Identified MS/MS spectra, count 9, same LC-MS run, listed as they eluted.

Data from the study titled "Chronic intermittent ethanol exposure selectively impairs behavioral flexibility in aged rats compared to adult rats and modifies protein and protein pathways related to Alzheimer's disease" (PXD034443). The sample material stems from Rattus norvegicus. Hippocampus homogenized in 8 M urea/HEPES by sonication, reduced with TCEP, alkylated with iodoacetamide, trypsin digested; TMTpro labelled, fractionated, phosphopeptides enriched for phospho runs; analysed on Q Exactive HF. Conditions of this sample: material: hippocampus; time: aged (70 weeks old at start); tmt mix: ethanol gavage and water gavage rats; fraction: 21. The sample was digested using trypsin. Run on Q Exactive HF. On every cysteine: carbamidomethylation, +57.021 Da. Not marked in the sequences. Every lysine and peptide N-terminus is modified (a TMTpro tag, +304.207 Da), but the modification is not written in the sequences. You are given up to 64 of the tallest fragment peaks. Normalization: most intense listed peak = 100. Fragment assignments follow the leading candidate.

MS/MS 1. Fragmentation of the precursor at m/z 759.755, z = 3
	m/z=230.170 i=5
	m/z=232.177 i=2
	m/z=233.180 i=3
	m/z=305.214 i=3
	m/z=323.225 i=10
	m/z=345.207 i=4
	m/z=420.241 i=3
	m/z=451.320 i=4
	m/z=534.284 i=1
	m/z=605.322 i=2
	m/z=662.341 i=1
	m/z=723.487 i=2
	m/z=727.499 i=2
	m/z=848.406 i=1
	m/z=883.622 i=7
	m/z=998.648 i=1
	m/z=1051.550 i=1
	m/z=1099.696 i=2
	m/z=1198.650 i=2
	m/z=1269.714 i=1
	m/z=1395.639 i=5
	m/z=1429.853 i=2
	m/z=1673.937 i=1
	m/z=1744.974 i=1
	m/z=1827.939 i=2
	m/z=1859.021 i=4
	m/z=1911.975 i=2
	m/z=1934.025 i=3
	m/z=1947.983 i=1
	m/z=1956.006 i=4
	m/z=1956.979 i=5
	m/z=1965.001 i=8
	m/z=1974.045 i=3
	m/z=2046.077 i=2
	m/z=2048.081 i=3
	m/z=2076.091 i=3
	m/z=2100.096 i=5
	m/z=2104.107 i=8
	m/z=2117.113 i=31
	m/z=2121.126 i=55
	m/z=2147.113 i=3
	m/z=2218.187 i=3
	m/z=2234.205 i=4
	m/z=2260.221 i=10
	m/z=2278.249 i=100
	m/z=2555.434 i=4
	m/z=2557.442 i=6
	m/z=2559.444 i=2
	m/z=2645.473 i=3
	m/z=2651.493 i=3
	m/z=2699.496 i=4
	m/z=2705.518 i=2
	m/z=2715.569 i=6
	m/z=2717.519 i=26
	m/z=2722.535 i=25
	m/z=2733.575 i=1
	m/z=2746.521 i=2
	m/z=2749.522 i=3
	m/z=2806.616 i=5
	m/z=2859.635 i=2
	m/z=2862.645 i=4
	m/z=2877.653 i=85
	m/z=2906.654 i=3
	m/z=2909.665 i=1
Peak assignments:
ion	m/z
y1	451.320
y2	883.622
y3	998.648
y4	1099.696
y7	1429.853
b1	420.241
b2	534.284
b3	605.322
b4	662.341
b6	848.406
tag ion	305.214
Sequence: DNAGGETQTTDKK
P(correct): 0.90
Chemical formula: C77[13C]21H164N20[15N]6O34 | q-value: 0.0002 | Species: Rattus norvegicus | Precursor neutral mass: 2276.243 Da

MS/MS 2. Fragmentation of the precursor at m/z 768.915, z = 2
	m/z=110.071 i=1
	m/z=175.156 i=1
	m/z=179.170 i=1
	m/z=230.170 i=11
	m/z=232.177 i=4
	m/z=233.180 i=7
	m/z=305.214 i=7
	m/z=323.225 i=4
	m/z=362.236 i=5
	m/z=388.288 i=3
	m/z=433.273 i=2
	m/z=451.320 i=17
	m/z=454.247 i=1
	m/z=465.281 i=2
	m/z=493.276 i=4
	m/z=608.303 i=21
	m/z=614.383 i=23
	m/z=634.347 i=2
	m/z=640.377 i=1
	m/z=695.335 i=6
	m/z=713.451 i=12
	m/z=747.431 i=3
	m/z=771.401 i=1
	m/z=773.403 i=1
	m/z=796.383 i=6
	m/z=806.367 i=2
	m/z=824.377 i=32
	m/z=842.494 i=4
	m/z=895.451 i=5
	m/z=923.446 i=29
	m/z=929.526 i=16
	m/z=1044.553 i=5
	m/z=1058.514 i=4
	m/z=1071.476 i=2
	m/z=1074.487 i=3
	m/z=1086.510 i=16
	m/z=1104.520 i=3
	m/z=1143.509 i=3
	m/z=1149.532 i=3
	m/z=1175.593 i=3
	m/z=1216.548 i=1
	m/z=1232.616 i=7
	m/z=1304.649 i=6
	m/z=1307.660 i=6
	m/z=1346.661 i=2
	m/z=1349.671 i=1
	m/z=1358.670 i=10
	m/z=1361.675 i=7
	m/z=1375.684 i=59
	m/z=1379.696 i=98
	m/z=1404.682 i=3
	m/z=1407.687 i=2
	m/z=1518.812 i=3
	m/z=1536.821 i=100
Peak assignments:
ion	m/z
y1	451.320
y2	614.383
y3	713.451
y4	842.494
y5	929.526
y6	1044.553
y7	1175.593
b1	362.236
b2	493.276
b3	608.303
b4	695.335
b5	824.377
b6	923.446
b7	1086.510
b5-H2O	806.367
a2	465.281
a5	796.383
a6	895.451
a7	1058.514
parent	1536.821
tag ion	305.214
Sequence: GMDSEVYK
P(correct): 0.99
Chemical formula: C55[13C]14H111N11[15N]4O21S | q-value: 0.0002 | Species: Rattus norvegicus | Precursor neutral mass: 1535.815 Da

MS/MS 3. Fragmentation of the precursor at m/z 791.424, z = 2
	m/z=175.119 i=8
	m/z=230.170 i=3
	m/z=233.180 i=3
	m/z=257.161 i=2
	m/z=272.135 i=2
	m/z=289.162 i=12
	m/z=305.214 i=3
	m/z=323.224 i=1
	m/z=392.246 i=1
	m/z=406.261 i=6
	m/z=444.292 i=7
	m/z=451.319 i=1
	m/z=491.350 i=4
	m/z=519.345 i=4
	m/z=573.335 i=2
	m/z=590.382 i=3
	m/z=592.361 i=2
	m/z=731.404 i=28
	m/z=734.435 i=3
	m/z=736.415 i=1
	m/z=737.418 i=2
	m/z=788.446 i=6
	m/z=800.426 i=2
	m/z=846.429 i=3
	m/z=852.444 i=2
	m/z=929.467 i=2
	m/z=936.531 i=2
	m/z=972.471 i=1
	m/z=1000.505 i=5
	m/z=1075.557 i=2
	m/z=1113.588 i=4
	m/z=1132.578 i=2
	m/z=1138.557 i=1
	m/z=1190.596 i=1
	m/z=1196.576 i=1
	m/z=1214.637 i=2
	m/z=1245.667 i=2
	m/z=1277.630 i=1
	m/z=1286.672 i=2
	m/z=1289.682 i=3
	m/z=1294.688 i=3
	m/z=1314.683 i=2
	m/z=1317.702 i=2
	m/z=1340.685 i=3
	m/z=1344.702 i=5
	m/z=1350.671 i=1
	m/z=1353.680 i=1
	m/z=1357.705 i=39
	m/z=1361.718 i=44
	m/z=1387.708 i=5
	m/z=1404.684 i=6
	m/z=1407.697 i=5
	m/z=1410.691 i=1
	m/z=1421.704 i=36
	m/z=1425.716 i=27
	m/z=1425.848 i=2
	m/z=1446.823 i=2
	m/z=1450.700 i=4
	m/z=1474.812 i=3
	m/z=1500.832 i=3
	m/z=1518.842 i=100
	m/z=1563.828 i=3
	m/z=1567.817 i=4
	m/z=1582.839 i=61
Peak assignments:
ion	m/z
y1	175.119
y2	289.162
y7	846.429
y11	1190.596
b1	392.246
b3	592.361
b5	736.415
b7	936.531
y2-NH3	272.135
y9-H2O	972.471
tag ion	305.214
Sequence: SSISGISLEDNR
P(correct): 0.90
Chemical formula: C59[13C]7H113N17[15N]2O25 | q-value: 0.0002 | Species: Rattus norvegicus | Precursor neutral mass: 1580.833 Da

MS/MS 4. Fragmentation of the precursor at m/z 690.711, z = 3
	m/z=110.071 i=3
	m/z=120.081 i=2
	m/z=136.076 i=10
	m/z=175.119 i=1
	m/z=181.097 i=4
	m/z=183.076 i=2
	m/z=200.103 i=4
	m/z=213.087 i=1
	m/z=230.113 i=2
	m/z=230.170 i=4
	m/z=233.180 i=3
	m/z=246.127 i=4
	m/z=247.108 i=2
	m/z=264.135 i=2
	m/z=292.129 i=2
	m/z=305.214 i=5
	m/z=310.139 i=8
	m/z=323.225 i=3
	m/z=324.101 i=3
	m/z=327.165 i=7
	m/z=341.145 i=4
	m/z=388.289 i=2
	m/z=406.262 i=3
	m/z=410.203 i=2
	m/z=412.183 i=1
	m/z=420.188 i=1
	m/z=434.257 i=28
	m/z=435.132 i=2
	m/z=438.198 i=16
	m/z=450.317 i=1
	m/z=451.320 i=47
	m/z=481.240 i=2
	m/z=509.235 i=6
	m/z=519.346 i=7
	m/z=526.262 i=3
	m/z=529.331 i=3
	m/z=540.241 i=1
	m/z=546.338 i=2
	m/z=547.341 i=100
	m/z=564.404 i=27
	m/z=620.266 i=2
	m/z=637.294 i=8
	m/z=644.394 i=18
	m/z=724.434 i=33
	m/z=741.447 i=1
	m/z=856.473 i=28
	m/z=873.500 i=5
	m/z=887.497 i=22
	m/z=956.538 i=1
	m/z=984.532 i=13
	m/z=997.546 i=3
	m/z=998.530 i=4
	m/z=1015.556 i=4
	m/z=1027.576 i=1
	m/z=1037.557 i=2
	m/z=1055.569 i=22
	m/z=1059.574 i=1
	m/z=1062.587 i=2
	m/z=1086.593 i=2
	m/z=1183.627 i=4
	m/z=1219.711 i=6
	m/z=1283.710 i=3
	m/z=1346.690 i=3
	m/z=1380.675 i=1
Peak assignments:
ion	m/z
y1	451.320
y2	564.404
y3	724.434
y4	887.497
y5	1015.556
y6	1086.593
b1	434.257
b2	547.341
b3	644.394
b4	741.447
b5	856.473
b6	984.532
b7	1055.569
b8	1183.627
b9	1346.690
y5-NH3	998.530
b2-H2O	529.331
b7-H2O	1037.557
a1	406.262
a2	519.346
a6	956.538
a7	1027.576
internal QA	200.103
internal PD	213.087
internal QY-CO	264.135
internal QY	292.129
internal PPD	310.139
internal YC	324.101
internal PDQ	341.145
internal PDQA	412.183
internal PPDQ	438.198
internal PPDQA	509.235
internal PDQAQ	540.241
internal PPDQAQ	637.294
imm Y	136.076
tag ion	305.214
Sequence: ELPPDQAQYCIK
P(correct): 0.99
Chemical formula: C80[13C]14H150N18[15N]4O27S | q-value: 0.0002 | Species: Rattus norvegicus | Precursor neutral mass: 2069.111 Da

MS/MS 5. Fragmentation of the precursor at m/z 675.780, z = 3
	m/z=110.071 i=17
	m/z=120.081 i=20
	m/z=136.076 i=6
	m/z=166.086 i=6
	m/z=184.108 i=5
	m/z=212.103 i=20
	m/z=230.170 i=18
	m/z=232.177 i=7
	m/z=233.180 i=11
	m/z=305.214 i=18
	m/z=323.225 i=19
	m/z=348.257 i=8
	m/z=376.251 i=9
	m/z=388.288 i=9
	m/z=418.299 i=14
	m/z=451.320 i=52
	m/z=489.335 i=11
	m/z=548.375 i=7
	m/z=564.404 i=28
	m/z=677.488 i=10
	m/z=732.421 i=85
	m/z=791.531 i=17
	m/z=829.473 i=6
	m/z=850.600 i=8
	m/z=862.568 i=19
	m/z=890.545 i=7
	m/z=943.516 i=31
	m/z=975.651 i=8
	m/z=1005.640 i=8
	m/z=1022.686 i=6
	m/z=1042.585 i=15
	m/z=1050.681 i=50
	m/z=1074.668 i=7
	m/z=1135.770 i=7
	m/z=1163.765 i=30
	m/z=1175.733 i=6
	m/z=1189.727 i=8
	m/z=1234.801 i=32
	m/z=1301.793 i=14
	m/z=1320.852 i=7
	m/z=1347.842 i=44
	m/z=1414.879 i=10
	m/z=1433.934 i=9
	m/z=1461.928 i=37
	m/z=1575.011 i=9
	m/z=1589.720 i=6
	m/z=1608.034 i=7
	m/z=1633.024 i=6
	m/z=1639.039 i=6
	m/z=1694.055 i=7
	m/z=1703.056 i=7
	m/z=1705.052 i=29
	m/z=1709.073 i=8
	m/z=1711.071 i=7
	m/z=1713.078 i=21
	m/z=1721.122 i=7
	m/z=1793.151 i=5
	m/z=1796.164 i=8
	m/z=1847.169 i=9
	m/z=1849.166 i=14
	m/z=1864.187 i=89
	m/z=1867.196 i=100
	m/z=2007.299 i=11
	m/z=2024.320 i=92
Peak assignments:
ion	m/z
y1	451.320
y2	564.404
y3	677.488
y4	791.531
y5	862.568
y6	975.651
y8	1175.733
y9	1608.034
b1	418.299
b2	850.600
b4	1050.681
b5	1163.765
b6	1234.801
b8	1461.928
b9	1575.011
a4	1022.686
a5	1135.770
a8	1433.934
tag ion	305.214
Sequence: LKAEIANLIK
P(correct): 0.99
Chemical formula: C75[13C]21H168N16[15N]6O23 | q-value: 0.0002 | Species: Rattus norvegicus | Precursor neutral mass: 2024.318 Da

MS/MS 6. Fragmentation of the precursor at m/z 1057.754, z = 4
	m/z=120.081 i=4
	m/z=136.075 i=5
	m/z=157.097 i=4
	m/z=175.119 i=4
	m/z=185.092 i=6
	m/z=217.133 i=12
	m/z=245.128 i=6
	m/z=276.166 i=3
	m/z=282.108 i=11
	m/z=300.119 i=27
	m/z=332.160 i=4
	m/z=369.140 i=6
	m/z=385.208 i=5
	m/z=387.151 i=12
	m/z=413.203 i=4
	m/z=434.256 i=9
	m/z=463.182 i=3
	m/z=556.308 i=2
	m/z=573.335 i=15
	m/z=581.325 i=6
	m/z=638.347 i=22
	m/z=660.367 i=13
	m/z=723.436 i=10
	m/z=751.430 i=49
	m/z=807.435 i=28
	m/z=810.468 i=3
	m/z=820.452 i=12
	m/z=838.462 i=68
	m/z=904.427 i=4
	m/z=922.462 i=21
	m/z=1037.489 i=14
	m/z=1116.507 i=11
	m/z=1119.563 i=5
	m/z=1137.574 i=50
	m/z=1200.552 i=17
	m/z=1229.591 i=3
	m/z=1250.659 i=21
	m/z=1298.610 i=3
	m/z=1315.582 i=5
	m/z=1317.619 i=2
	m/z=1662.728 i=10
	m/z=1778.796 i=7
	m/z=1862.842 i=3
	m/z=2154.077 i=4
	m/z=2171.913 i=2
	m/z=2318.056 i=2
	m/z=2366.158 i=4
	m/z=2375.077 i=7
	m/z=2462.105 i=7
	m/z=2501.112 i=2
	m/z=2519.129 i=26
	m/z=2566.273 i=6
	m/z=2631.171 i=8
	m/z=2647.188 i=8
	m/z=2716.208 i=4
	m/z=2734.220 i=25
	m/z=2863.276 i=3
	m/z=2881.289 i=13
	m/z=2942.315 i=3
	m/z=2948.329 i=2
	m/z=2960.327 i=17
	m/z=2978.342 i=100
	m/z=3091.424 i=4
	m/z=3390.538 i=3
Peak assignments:
ion	m/z
y1	175.119
y2	276.166
y5	573.335
y6	660.367
y7	807.435
y8	922.462
y9	1037.489
y10	1200.552
y11	1315.582
y14	1662.728
y16	1862.842
y20	2318.056
y21	2375.077
y22	2462.105
y23	2519.129
y24	2647.188
y25	2734.220
y26	2881.289
y27	2978.342
y28	3091.424
y31	3390.538
b1	434.256
b2	581.325
b3	638.347
b4	751.430
b5	838.462
b8	1137.574
b9	1250.659
b18	2154.077
b20	2366.158
b22	2566.273
y5-NH3	556.308
y23-H2O	2501.112
y25-H2O	2716.208
y26-H2O	2863.276
y27-H2O	2960.327
b5-H2O	820.452
b8-H2O	1119.563
a4	723.436
a5	810.468
internal SP-CO	157.097
internal SP	185.092
internal PF-CO	217.133
internal PF	245.128
internal PSD-H2O	282.108
internal PSD	300.119
internal PFS	332.160
internal ISPS	385.208
internal SPSD	387.151
internal PSDI	413.203
internal PSYD	463.182
imm F	120.081
imm Y	136.075
Sequence: EFGISPSDIPFSQGSGSRPDLSPSYDYDDFSPSITR
P(correct): 0.99
Chemical formula: C181[13C]7H276N44[15N]2O65 | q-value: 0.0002 | Precursor neutral mass: 4226.987 Da

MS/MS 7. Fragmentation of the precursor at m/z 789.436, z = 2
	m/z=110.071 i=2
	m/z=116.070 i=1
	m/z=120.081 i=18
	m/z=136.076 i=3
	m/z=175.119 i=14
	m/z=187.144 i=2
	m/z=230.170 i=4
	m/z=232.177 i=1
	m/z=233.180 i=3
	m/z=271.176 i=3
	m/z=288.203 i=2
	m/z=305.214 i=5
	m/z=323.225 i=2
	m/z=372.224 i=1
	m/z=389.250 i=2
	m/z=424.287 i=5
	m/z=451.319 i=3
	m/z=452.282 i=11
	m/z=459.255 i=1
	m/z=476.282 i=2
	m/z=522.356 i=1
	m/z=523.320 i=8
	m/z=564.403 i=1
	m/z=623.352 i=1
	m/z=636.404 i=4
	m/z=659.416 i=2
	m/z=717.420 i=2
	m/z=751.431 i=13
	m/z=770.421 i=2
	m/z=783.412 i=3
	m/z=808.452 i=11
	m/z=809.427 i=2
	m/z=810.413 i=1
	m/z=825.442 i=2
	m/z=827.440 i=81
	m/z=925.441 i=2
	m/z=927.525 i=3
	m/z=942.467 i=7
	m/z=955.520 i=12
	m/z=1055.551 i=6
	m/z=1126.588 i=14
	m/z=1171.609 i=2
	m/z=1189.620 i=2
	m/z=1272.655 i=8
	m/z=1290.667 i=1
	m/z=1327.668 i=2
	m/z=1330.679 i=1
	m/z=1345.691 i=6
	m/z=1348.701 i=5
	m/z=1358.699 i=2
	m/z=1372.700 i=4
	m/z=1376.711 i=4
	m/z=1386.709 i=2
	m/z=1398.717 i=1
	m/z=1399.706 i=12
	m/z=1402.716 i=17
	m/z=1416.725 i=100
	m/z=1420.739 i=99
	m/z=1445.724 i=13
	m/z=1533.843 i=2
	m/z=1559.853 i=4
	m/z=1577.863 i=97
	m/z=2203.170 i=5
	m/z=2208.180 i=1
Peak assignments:
ion	m/z
y1	175.119
y2	288.203
y3	389.250
y4	476.282
y5	623.352
y6	770.421
y7	827.440
y8	942.467
y9	1055.551
y10	1126.588
b1	452.282
b2	523.320
b3	636.404
b4	751.431
b5	808.452
b6	955.520
b8	1189.620
b9	1290.667
y2-NH3	271.176
y3-NH3	372.224
y4-NH3	459.255
y7-H2O	809.427
y7-NH3	810.413
y8-NH3	925.441
b8-H2O	1171.609
b9-H2O	1272.655
a1	424.287
a6	927.525
parent	1577.863
imm F	120.081
tag ion	305.214
Sequence: FALDGFFSTIR
P(correct): 0.99
Chemical formula: C69[13C]7H113N15[15N]2O19 | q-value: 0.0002 | Precursor neutral mass: 1576.857 Da

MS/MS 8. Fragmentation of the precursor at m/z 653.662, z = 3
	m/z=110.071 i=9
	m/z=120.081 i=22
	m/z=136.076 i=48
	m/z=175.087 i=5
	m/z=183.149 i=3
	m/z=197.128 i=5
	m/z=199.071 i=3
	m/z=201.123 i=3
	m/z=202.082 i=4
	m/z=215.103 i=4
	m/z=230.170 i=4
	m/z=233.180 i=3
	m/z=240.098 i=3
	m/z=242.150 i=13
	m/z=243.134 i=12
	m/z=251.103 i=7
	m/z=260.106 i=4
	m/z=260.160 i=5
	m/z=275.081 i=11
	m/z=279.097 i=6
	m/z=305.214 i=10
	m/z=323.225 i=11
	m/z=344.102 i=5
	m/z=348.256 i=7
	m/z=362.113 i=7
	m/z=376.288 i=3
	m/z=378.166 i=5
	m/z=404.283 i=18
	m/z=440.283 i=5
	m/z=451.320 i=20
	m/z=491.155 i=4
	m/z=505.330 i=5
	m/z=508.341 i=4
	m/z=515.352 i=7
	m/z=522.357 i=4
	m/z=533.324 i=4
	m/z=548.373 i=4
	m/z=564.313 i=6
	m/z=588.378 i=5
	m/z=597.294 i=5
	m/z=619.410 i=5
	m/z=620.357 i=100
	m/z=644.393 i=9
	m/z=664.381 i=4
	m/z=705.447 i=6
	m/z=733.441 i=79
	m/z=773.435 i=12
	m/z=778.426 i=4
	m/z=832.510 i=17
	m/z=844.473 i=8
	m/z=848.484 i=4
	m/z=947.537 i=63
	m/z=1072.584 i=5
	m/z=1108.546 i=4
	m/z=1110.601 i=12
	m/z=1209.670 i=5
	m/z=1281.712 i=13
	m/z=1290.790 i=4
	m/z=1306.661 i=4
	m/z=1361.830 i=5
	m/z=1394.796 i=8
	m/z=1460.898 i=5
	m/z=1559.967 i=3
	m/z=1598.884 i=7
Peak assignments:
ion	m/z
y2	260.160
b1	404.283
b2	505.330
b3	620.357
b4	733.441
b5	832.510
b6	947.537
b7	1110.601
b8	1209.670
y2-H2O	242.150
y2-NH3	243.134
a1	376.288
a4	705.447
internal NS	202.082
internal VD	215.103
internal DY-CO	251.103
internal VC	260.106
internal CN	275.081
internal DY	279.097
internal CNS-H2O	344.102
internal CNS	362.113
internal VDY	378.166
internal CNSE	491.155
imm Y	136.076
tag ion	305.214
Sequence: VTDLVDYVCNSEQL
P(correct): 0.99
Chemical formula: C78[13C]7H136N18[15N]2O30S | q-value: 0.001 | Species: Rattus norvegicus | Precursor neutral mass: 1957.964 Da
Further peaks fit a co-eluting peptide: ILHALAQDDLFGVILAPAK/4 at m/z 654.15, with y1 451.320, y2 522.357, y3 619.410, b9 1281.712, b10 1394.796, b12 1598.884

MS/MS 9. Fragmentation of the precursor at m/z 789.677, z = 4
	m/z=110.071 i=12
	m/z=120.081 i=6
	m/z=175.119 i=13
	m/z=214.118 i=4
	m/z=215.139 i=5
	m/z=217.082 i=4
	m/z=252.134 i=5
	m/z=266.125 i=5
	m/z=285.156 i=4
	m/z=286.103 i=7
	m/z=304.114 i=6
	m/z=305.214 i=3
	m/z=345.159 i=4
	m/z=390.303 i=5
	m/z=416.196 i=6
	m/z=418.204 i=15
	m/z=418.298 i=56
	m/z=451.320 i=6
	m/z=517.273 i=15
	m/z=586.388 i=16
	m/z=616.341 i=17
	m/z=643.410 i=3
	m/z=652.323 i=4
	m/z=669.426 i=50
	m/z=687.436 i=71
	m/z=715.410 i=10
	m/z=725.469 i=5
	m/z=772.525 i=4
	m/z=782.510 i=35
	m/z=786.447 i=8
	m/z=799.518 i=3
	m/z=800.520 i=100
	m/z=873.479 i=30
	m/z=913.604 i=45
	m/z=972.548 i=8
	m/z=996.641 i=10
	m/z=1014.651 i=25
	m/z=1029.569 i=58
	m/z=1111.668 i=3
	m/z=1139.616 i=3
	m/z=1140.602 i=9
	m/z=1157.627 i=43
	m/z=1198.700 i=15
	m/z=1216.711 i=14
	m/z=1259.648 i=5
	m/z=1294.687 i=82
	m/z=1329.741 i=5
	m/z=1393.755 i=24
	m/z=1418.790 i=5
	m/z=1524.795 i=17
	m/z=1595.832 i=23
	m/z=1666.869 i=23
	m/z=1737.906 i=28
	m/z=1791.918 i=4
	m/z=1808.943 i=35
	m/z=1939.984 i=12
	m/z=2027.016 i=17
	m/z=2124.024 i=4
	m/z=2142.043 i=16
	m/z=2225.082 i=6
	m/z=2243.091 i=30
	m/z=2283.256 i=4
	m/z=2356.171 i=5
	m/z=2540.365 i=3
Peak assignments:
ion	m/z
y1	175.119
y4	418.204
y5	517.273
y6	616.341
y7	715.410
y8	786.447
y9	873.479
y10	972.548
y11	1029.569
y12	1157.627
y13	1294.687
y14	1393.755
y15	1524.795
y16	1595.832
y17	1666.869
y18	1737.906
y19	1808.943
y20	1939.984
y21	2027.016
y22	2142.043
y23	2243.091
y24	2356.171
b1	418.298
b3	586.388
b4	687.436
b5	800.520
b6	913.604
b7	1014.651
b9	1216.711
b11	1418.790
b23	2540.365
y12-H2O	1139.616
y12-NH3	1140.602
y19-NH3	1791.918
y22-H2O	2124.024
y23-H2O	2225.082
b4-H2O	669.426
b5-H2O	782.510
b7-H2O	996.641
b8-H2O	1111.668
b9-H2O	1198.700
b10-H2O	1329.741
a1	390.303
a5	772.525
internal AAA	214.118
internal TL	215.139
internal TD	217.082
internal HQ	266.125
internal QGV	285.156
internal TDS-H2O	286.103
internal TDS	304.114
internal MAAA	345.159
imm H	110.071
tag ion	305.214
Sequence: IPATLITDSMAAAAMVHQGVSAVVVGADR
P(correct): 0.99
Chemical formula: C130[13C]7H232N36[15N]2O42S2 | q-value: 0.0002 | Precursor neutral mass: 3154.679 Da